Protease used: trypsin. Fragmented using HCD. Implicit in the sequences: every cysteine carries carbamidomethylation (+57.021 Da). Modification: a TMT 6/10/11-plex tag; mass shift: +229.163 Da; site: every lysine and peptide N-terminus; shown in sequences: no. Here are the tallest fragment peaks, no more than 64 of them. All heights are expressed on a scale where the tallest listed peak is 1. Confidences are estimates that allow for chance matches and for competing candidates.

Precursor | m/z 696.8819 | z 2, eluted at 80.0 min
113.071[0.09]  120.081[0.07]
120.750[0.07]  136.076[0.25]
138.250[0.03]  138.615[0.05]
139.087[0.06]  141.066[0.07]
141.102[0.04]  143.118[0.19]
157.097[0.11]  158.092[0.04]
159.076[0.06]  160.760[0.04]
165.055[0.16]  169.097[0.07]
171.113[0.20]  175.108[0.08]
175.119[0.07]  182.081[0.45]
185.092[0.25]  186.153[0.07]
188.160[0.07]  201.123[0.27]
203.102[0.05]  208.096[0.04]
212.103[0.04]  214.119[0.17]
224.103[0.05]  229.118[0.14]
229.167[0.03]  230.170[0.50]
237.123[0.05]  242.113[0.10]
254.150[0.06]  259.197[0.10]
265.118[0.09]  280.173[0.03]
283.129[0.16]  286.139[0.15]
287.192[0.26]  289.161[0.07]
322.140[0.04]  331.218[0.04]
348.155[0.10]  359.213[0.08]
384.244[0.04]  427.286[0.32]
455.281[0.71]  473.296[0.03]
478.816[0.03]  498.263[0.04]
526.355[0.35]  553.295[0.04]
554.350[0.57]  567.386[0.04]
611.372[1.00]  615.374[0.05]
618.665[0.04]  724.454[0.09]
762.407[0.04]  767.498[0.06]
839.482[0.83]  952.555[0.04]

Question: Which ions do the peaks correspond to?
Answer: 182.08 [y1 +Y], 283.13 [y2 +T], 287.19 [b1 +G], 384.24 [b2 +P], 455.28 [b3 +A], 554.35 [b4 +V], 611.37 [b5 +G], 724.45 [b6 +I], 839.48 [b7 +D], 265.12 [y2-H2O], 259.20 [a1], 427.29 [a3], 526.36 [a4], 141.07 [int GT-H2O], 141.10 [int PA-CO], 143.12 [int AV-CO], 157.10 [int VG], 159.08 [int GT], 169.10 [int PA], 171.11 [int AV], 175.11 [int TT-CO], 185.09 [int TT-H2O], 201.12 [int ID-CO], 203.10 [int TT], 229.12 [int ID], 286.14 [int GID], 553.30 [int PAVGID], 136.08 [immonium Y], 230.17 [tag ion]

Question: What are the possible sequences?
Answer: {"GPAVGIDLGTTY": "99%"}

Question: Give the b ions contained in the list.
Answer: b1, b2, b3, b4, b5, b6 and b7.